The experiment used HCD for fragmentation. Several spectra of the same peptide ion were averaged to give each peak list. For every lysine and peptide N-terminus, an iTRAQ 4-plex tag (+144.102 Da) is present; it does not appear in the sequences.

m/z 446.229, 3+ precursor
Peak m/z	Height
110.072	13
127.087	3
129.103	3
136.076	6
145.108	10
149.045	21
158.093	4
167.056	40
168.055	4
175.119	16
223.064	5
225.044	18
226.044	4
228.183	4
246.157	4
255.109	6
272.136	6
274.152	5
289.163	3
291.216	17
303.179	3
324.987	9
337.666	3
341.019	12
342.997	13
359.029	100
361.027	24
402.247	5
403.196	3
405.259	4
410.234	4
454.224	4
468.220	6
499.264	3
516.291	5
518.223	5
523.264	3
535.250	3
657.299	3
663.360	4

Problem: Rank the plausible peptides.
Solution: EEDRFNLNR
Conf.: 99%

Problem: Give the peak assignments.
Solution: {"175.119": "y1", "289.163": "y2", "402.247": "y3", "516.291": "y4", "663.360": "y5", "410.234": "y6^2", "274.152": "b1", "403.196": "b2", "518.223": "b3", "337.666": "b4^2", "468.220": "b6^2", "158.093": "y1-NH3", "272.136": "y2-NH3", "499.264": "y4-NH3", "523.264": "y8-H2O^2", "657.299": "b4-NH3", "246.157": "a1", "145.108": "intact tag"}